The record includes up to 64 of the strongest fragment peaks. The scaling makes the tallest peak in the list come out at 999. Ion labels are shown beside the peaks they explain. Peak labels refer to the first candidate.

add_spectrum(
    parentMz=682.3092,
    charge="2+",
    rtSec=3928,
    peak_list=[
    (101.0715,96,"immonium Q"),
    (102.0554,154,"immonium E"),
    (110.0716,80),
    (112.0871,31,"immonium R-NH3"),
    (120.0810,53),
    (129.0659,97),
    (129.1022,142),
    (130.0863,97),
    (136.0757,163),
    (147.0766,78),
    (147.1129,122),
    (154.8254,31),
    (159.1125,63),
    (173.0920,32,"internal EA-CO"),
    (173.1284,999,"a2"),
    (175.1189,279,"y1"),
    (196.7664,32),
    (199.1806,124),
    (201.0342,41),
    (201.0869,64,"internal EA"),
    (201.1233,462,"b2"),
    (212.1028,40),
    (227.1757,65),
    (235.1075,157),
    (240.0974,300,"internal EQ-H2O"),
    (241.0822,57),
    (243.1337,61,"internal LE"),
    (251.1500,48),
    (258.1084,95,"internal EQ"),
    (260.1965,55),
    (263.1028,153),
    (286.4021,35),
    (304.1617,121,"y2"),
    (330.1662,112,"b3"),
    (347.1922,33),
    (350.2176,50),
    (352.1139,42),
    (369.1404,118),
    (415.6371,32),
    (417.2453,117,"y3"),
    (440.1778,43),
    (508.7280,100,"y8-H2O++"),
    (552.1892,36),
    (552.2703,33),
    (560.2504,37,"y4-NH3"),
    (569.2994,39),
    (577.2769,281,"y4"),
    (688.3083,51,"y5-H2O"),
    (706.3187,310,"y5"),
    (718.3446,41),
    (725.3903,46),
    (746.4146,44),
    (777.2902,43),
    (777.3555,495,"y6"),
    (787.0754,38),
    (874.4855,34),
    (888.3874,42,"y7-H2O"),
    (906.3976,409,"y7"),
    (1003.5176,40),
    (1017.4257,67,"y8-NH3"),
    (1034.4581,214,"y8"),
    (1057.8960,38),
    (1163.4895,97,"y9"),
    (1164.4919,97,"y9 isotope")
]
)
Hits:
  SLEQEAEC[+57.0215]LER	confident, 99%
Modifications: carbamidomethylation on C8 | Theoretical neutral mass: 1362.6085 Da | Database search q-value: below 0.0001 | Protein's organism: Dicentrarchus labrax | Order taken from the database: S1-L2

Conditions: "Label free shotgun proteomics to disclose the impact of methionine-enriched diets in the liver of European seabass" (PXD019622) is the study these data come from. Derived from Dicentrarchus labrax. Experimental condition: material: liver; time: 85 days of feeding. enzyme=trypsin. Measured on Q Exactive.